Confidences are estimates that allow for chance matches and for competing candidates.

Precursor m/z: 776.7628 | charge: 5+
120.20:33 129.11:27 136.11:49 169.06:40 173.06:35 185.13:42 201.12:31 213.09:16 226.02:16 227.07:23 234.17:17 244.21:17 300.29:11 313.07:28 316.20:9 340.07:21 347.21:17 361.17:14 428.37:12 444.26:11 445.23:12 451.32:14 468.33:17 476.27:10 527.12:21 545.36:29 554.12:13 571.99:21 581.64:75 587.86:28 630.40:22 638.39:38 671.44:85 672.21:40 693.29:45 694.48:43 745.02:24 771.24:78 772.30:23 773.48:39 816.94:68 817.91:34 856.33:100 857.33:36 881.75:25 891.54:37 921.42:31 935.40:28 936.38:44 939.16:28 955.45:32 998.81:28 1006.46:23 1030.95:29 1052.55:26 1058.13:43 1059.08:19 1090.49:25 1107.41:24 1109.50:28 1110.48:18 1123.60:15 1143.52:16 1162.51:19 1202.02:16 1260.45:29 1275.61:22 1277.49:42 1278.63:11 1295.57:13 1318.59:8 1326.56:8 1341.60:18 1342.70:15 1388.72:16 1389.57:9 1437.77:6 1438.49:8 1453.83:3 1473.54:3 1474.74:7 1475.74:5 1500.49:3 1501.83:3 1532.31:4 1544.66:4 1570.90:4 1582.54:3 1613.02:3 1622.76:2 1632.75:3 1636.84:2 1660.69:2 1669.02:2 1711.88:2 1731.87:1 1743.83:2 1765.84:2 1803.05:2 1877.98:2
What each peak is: y2 +SK = 234.17, y3 +L = 347.21, y4 +E = 476.27, y8 = 891.54, y9 +D = 1006.46, y10 +H = 1143.52, y12 +PT = 1341.60, y12^2 = 671.44, y13^2 +F = 745.02, y15 +SG = 1632.75, y15^2 = 816.94, y16^2 +E = 881.75, y17^2 +D = 939.16, y21^2 = 1202.02, y25^2 = 1438.49, b2 +IS = 201.12, b23^2 = 1318.59, b25^2 +TH = 1437.77, y1-H2O = 129.11, a2 = 173.06, b27^3 or y27^3 = 1030.95, imm F = 120.20, imm Y = 136.11, y12 M+1 = 1342.70
Interpretation: ISPSQMFTLETDKYSQFDESGFPTHDTEGKELSK (99%)
Monoisotopic mass: 3878.7833 Da
Error: -1.5 ppm
Backbone bonds with an ion: 15 of 33
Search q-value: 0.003
Observed mass: 3878.778 Da
Residues whose order the peaks leave open: I1-S2, P3-L9, E10-K13, Y14-F17, S20-G21, T27-K30, S33-K34

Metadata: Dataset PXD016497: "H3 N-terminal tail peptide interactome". The origin of the sample is Xenopus laevis. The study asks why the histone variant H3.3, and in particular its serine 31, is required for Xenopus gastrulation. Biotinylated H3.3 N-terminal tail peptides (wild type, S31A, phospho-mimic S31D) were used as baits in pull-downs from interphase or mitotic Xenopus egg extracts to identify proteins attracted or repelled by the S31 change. Cleaved with trypsin. Run on Orbitrap Fusion, fragmented with HCD. Fragment masses are of low resolution, good to about 0.5 m/z.